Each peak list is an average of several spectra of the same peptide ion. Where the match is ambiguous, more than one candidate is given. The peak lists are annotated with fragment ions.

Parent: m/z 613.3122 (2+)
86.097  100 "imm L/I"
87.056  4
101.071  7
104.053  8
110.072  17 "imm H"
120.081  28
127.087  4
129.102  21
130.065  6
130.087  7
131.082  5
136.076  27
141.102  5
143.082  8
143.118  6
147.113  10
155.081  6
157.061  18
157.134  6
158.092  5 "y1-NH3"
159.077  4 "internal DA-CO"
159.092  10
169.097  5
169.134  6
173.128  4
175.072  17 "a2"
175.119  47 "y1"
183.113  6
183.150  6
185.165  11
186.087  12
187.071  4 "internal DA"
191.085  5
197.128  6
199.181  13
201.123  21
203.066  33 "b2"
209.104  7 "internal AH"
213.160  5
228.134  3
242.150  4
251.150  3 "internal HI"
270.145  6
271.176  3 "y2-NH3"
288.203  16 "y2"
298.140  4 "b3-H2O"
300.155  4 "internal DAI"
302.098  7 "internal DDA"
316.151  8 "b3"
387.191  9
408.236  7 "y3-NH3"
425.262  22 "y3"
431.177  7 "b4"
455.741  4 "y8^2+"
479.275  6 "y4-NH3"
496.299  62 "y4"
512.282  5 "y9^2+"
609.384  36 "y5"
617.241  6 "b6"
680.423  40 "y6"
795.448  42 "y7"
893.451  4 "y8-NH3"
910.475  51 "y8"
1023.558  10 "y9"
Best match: SDLDDAIAHIR
Confidence: high
Alternatives: none
Molecular formula: C51H84N16O19; Monoisotopic mass: 1224.6099 Da; Bond coverage: 9 of 10

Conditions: The sample was sourced from Escherichia coli. How were the ions fragmented? By HCD.